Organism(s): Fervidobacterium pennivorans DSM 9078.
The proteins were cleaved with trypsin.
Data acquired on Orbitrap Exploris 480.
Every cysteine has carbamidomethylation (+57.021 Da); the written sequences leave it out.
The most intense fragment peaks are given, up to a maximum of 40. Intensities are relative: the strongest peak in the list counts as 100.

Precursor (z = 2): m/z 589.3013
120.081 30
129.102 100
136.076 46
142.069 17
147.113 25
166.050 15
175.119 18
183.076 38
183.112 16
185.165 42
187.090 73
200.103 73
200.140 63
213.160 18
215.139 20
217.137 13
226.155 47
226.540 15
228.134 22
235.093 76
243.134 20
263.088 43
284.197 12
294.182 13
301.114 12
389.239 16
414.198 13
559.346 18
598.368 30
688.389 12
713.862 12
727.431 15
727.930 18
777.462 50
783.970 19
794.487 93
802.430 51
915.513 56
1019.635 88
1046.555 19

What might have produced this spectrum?
MMINEGLLEK
Probability: 0.99

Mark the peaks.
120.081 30 unknown
129.102 100 y1-18
136.076 46 unknown
142.069 17 unknown
147.113 25 y1
166.050 15 unknown
175.119 18 unknown
183.076 38 unknown
183.112 16 unknown
185.165 42 unknown
187.090 73 unknown
200.103 73 unknown
200.140 63 unknown
213.160 18 unknown
215.139 20 unknown
217.137 13 unknown
226.155 47 unknown
226.540 15 unknown
228.134 22 unknown
235.093 76 a2
243.134 20 unknown
263.088 43 b2
284.197 12 internal GLL
294.182 13 unknown
301.114 12 internal NEG
389.239 16 y3
414.198 13 internal INEG
559.346 18 y5
598.368 30 unknown
688.389 12 y6
713.862 12 unknown
727.431 15 unknown
727.930 18 unknown
777.462 50 unknown
783.970 19 unknown
794.487 93 unknown
802.430 51 y7
915.513 56 y8
1019.635 88 unknown
1046.555 19 y9

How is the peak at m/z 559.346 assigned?
The signal at m/z 559.346 corresponds to y5, namely the last 5 residues (GLLEK), charge 1+.